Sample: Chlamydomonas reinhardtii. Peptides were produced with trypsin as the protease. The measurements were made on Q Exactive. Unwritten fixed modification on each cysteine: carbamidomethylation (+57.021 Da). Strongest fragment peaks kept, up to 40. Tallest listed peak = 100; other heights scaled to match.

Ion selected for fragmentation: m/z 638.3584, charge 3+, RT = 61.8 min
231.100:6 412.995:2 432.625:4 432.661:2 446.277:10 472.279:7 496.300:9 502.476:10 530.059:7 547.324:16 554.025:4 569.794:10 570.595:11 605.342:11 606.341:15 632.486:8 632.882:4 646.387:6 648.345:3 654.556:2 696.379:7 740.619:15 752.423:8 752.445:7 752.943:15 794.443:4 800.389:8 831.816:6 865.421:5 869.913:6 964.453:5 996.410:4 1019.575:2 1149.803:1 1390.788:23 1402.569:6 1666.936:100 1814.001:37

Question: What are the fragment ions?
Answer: y(4) at 446.277, y(5) +T at 547.324, y(6) +V at 646.387, y(9) +PYL at 1019.575, y(12) +SQR at 1390.788, y(13) 2+ +L at 752.445, y(14) +Y at 1666.936, y(15) +F at 1814.001, y(15) 3+ at 605.342

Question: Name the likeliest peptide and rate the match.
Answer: {"VFYLSQRPYLVTGTLR": "99%"}